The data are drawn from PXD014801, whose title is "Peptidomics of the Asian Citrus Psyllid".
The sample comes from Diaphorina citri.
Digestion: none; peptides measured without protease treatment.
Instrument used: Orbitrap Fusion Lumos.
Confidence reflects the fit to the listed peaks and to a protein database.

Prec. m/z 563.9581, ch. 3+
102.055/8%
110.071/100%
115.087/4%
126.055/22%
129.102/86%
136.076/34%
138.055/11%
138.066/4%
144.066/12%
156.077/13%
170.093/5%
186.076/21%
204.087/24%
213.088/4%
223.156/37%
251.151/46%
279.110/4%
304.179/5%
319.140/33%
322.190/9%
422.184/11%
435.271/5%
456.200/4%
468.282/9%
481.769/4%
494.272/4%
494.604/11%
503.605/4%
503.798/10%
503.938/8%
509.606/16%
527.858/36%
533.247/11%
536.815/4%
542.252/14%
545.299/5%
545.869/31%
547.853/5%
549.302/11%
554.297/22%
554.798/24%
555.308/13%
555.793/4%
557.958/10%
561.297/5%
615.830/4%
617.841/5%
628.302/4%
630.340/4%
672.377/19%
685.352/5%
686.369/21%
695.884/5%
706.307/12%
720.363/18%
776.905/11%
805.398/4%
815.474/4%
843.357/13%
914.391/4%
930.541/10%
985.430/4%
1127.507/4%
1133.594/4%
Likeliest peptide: HLAIKAAAAHSYHHY, 0.99
Elemental formula: C78H112N24O19; Precursor mass error: -0.6 ppm; Intensity explained: 41%; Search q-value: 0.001; Measured neutral mass: 1688.852 Da; Order not fixed by the main ion series: H10-Y12, H14-Y15
Identified fragments: imm. H = 110.071; imm. Y = 136.076; a(2) = 223.156; b(2) = 251.151; b(3)-H2O = 304.179; y(2) = 319.140; b(3) = 322.190; y(6)^2 = 422.184; b(4) = 435.271; y(3) = 456.200; p-H2O^3 = 557.958; b(12)^2 = 617.841; y(11)^2 = 628.302; b(13)^2 = 686.369; y(13)^2 = 720.363; y(14)^2 = 776.905; y(6) = 843.357; y(7) = 914.391; y(8) = 985.430; y(10) = 1127.507